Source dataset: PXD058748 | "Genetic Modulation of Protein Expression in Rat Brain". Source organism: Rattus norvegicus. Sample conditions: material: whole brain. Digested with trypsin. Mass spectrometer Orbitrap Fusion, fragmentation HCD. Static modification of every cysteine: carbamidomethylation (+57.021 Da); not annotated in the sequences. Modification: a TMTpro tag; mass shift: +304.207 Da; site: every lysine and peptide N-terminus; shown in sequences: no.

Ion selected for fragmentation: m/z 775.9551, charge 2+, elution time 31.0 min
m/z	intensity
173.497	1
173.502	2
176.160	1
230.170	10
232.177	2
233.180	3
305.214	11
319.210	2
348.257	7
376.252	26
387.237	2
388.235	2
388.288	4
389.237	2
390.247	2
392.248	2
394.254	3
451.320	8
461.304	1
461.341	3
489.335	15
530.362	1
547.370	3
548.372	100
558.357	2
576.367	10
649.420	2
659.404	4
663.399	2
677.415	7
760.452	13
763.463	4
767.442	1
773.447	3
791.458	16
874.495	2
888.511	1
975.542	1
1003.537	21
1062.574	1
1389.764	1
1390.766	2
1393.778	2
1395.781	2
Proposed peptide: ALSTNPDPK (confident, 99%)
Modified residues: only the fixed ones
Calculated mass: 1549.8961 Da
Precursor mass error: -0.3 ppm
From protein: 3-oxoacyl-[acyl-carrier-protein] synthase, mitochondrial (Oxsm, G3V6R7)
Species: Rattus norvegicus
Measured neutral mass: 1549.896 Da
Residues the ladder does not order: none
Peak labels:
173.497	1	unassigned
173.502	2	unassigned
176.160	1	unassigned
230.170	10	unassigned
232.177	2	unassigned
233.180	3	unassigned
305.214	11	cleaved tag
319.210	2	unassigned
348.257	7	a1
376.252	26	b1
387.237	2	unassigned
388.235	2	unassigned
388.288	4	unassigned
389.237	2	unassigned
390.247	2	unassigned
392.248	2	unassigned
394.254	3	unassigned
451.320	8	y1
461.304	1	unassigned
461.341	3	a2
489.335	15	b2
530.362	1	y2-H2O
547.370	3	unassigned
548.372	100	y2
558.357	2	b3-H2O
576.367	10	b3
649.420	2	a4
659.404	4	b4-H2O
663.399	2	y3
677.415	7	b4
760.452	13	y4
763.463	4	a5
767.442	1	prec-NH3++
773.447	3	b5-H2O
791.458	16	b5
874.495	2	y5
888.511	1	b6
975.542	1	y6
1003.537	21	b7
1062.574	1	y7
1389.764	1	unassigned
1390.766	2	unassigned
1393.778	2	unassigned
1395.781	2	unassigned